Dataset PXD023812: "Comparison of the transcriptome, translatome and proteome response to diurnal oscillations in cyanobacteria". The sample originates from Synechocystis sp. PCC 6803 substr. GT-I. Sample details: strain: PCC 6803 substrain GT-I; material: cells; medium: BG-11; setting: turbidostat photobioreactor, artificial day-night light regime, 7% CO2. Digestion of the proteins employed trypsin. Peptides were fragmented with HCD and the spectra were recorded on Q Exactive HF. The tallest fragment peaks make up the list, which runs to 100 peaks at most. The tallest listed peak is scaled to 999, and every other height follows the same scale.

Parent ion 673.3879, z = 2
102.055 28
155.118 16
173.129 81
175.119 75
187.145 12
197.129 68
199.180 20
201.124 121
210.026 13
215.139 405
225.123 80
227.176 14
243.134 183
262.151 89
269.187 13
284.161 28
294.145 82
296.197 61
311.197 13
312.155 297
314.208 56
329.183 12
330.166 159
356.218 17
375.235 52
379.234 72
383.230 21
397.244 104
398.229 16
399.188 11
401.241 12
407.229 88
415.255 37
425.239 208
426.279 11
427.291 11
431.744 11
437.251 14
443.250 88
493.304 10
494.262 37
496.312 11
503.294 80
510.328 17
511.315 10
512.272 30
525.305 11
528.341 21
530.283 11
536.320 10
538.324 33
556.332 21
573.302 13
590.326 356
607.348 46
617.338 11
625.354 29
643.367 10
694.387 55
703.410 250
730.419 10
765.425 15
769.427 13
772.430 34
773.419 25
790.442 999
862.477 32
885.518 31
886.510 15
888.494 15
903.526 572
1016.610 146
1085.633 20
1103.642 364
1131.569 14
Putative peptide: ELSLLSLSQLSR - 99%
Mods: none; Molecular formula: C58H104N16O20; Precursor mass error: -0.0 ppm; Explained intensity: 84%; Backbone bonds with an ion: 10 of 11; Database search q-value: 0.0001; Precursor neutral mass: 1344.761 Da; Residues whose order the peaks leave open: E1-L2
Assignments:
102.055	a1
173.129	internal LS-CO
175.119	y1
199.180	internal LL-CO
201.124	internal LS
215.139	a2
225.123	b2-H2O
227.176	internal LL
243.134	b2
262.151	y2
296.197	internal LSL-H2O
312.155	b3-H2O
314.208	internal LSL
329.183	internal LSQ
330.166	b3
375.235	y3
401.241	internal SLLS
415.255	a4
425.239	b4-H2O
427.291	internal LSLL
443.250	b4
503.294	y4
528.341	a5
538.324	b5-H2O
556.332	b5
573.302	y5-NH3
590.326	y5
625.354	b6-H2O
643.367	b6
703.410	y6
772.430	y7-H2O
773.419	y7-NH3
790.442	y7
885.518	y8-H2O
903.526	y8
1016.610	y9
1085.633	y10-H2O
1103.642	y10